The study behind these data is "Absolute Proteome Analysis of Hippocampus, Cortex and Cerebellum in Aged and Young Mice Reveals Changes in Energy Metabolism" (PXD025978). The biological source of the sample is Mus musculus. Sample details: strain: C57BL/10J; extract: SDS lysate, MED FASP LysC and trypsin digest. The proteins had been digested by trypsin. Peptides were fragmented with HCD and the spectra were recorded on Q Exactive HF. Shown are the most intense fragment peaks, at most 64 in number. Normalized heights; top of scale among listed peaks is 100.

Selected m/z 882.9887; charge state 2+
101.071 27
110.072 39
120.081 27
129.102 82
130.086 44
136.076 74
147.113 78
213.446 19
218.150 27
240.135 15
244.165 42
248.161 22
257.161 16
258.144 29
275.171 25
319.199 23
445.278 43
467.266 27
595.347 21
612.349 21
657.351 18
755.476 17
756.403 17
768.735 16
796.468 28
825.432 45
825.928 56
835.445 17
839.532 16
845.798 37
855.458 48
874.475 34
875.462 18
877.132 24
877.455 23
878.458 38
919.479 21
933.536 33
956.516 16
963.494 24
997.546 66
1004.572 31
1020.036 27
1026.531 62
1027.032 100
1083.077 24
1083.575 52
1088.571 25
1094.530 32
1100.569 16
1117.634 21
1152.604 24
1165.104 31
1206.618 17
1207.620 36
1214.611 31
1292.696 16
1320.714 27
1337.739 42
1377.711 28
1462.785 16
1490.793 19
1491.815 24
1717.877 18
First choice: MRVESLSYQLLGLQK 90%
Monoisotopic mass: 1763.9604 Da
Matched intensity: 30%
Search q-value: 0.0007
Source protein: Lamin-B2 (Lmnb2, P21619)
Location: 290-304
Taxon: Mus musculus
Neutral mass: 1763.963 Da
Order not shown by the fragments: M1-Q9
Peak annotations: imm(Q) at 101.071, y1-H2O+ at 129.102, y1-NH3+ at 130.086, imm(Y) at 136.076, y1+ at 147.113, y2-H2O+ at 257.161, y2-NH3+ at 258.144, y2+ at 275.171, y4+ at 445.278, p-NH3++ at 874.475, b9+ at 1094.530, b10+ at 1207.620, a11+ at 1292.696, b11+ at 1320.714, b12+ at 1377.711, b13+ at 1490.793